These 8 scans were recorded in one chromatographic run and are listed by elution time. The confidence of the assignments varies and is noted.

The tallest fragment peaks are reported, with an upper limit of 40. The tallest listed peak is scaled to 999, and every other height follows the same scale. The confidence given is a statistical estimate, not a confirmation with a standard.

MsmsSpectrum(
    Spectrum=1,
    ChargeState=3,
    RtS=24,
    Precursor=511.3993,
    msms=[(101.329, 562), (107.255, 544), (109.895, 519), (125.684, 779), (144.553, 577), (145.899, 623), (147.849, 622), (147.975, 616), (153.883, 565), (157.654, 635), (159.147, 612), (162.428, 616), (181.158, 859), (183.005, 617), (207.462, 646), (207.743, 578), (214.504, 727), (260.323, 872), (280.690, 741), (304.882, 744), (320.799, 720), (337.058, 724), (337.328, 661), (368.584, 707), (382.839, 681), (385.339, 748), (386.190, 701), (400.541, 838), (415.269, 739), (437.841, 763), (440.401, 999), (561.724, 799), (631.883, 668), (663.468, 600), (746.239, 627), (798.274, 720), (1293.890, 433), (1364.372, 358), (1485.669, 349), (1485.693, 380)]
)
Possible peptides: no confident match

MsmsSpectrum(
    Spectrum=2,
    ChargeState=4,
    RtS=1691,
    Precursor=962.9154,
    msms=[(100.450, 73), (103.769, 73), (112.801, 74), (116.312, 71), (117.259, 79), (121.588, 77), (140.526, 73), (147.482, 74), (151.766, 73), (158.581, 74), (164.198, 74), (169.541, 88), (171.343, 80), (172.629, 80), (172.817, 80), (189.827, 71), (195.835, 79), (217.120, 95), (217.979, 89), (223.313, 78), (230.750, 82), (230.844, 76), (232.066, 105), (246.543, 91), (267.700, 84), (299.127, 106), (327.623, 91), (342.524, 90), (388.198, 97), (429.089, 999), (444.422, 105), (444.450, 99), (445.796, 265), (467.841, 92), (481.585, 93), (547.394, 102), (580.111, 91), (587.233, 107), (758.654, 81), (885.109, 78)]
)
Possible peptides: unassigned

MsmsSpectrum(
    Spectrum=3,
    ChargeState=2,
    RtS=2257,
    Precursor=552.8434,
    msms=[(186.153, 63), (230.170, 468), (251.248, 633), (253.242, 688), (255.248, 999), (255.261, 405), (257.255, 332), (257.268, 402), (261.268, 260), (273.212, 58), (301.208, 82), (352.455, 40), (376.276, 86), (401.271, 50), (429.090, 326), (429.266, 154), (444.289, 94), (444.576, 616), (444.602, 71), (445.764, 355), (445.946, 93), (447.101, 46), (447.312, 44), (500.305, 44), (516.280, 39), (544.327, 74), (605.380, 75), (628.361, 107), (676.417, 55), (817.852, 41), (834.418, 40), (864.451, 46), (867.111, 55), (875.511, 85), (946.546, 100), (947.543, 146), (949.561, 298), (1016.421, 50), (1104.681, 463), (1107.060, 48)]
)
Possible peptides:
#1 (tmt)-AQAASAK(tmt): 0.50
Peak annotations: intact tag = 230.170, a1 = 273.212, b1 = 301.208, y1 = 376.276, a2 = 401.271, b2 = 429.266, y2 = 447.312, b3 = 500.305, precursor-NH3++ = 544.327, y4 = 605.380, y5 = 676.417, precursor = 1104.681

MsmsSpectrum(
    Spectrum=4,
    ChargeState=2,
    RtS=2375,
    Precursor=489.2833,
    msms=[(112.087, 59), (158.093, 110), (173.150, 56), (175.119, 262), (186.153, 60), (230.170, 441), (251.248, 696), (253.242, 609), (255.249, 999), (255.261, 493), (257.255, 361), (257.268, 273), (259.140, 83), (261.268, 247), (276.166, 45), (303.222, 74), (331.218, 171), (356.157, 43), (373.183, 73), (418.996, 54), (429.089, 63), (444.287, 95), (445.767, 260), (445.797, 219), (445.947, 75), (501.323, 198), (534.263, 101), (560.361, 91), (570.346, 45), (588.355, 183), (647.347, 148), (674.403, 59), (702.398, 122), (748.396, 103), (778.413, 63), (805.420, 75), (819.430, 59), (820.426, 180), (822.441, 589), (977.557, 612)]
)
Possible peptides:
#1 (tmt)-TLGSNTR: 0.90
Modified residues: a TMT 6/10/11-plex tag on the N-terminus
Mass error: +1.6 ppm
Cleavages seen: 6 of 6
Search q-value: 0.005
Stretches of unproven order: none
Peak annotations: R-NH3 immonium = 112.087, y1-NH3 = 158.093, y1 = 175.119, intact tag = 230.170, y2-NH3 = 259.140, y2 = 276.166, a1 = 303.222, b1 = 331.218, y3-NH3 = 373.183, b3 = 501.323, y5 = 534.263, a4 = 560.361, b4-H2O = 570.346, b4 = 588.355, y6 = 647.347, a5 = 674.403, b5 = 702.398, precursor = 977.557

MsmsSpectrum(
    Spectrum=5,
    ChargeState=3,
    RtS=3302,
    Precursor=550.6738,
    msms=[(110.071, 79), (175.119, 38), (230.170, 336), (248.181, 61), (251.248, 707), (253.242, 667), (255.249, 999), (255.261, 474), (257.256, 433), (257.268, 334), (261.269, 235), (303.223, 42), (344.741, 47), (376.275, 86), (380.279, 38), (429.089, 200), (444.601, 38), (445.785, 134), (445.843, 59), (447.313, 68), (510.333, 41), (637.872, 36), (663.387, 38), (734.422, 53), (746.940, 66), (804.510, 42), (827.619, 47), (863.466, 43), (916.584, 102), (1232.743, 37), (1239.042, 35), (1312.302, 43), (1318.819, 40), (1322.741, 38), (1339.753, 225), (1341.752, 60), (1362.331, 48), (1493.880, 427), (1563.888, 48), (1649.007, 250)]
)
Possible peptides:
#1 (tmt)-TK(tmt)VEASEAK(tmt): 0.90
Modified residues: a TMT 6/10/11-plex tag on the N-terminus, a TMT 6/10/11-plex tag on K2 and a TMT 6/10/11-plex tag on K9
Mass error: +1.7 ppm
Cleavages seen: 6 of 8
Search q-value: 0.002
Stretches of unproven order: T1-K2, S6-E7
Peak annotations: intact tag = 230.170, a1 = 303.223, b2++ = 344.741, y1 = 376.275, y2 = 447.313, b8++ = 637.872, y4 = 663.387, y5 = 734.422, y6 = 863.466, b4 = 916.584

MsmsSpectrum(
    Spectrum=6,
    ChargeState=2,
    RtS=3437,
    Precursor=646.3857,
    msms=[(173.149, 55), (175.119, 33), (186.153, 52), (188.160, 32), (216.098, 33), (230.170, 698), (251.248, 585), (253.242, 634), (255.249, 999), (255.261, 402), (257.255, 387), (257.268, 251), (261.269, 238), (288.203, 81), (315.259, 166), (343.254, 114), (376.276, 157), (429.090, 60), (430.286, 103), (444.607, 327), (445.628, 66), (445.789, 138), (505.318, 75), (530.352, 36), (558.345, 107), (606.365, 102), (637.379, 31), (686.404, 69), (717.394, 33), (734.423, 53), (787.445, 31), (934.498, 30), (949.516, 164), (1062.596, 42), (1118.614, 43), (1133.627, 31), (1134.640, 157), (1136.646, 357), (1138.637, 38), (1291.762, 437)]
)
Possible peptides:
#1 (tmt)-ISQQTEK(tmt): 0.90
Modified residues: a TMT 6/10/11-plex tag on the N-terminus and a TMT 6/10/11-plex tag on K7
Mass error: +1.5 ppm
Cleavages seen: 6 of 6
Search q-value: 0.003
Stretches of unproven order: none
Peak annotations: intact tag = 230.170, a1 = 315.259, b1 = 343.254, y1 = 376.276, b2 = 430.286, y2 = 505.318, a3 = 530.352, b3 = 558.345, y3 = 606.365, precursor-H2O++ = 637.379, b4 = 686.404, y4-NH3 = 717.394, y4 = 734.423, b5 = 787.445, y6 = 949.516, precursor = 1291.762

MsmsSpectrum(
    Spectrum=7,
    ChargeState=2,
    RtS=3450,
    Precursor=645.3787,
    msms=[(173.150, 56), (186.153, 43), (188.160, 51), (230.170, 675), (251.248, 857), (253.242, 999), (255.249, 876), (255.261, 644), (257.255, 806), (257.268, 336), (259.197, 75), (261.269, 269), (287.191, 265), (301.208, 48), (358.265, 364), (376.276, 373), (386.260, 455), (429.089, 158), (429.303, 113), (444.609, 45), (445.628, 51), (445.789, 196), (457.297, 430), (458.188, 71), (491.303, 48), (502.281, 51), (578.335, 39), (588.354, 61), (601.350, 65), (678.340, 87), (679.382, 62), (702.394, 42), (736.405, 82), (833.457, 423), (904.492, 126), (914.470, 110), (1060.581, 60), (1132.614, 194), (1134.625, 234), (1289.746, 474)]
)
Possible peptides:
#1 (tmt)-GNTVTPDK(tmt): 0.90
Modified residues: a TMT 6/10/11-plex tag on the N-terminus and a TMT 6/10/11-plex tag on K8
Mass error: +2.8 ppm
Cleavages seen: 6 of 7
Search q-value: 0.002
Stretches of unproven order: N2-T3
Peak annotations: intact tag = 230.170, a1 = 259.197, b1 = 287.191, y1-H2O = 358.265, y1 = 376.276, y2 = 491.303, b3 = 502.281, y3 = 588.354, b4 = 601.350, b5 = 702.394, b7 = 914.470, precursor = 1289.746

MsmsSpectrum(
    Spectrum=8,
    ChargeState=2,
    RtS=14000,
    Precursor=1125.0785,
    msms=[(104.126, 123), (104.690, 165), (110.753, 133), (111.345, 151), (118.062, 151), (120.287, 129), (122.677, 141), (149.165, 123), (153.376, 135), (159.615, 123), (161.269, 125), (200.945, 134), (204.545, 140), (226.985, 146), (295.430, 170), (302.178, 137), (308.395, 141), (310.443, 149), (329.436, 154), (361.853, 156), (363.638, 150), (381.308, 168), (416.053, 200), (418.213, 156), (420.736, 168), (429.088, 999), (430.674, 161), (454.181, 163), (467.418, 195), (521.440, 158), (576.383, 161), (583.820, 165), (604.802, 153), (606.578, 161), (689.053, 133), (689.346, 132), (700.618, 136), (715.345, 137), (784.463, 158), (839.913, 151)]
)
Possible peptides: no peptide assigned

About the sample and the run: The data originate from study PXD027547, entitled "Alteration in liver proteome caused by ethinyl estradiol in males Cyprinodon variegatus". The sample under study is from Cyprinodon variegatus. The study asks how the synthetic estrogen ethinyl estradiol changes the liver proteome of adult male sheepshead minnow. Fish were exposed to 100 ng/L ethinyl estradiol or a DMSO solvent control for 7 days. Five pools per treatment, each of three fish, were labelled in one TMT10-plex set and split into 8 fractions. Sample conditions: run type: fraction series; material: liver; sex: male; TMT mix: 5 ethinyl estradiol 100 ng/L pools and 5 solvent control (DMSO) pools; time: 7 days exposure. The proteins had been digested by trypsin. Analysis was carried out on LTQ Orbitrap Elite.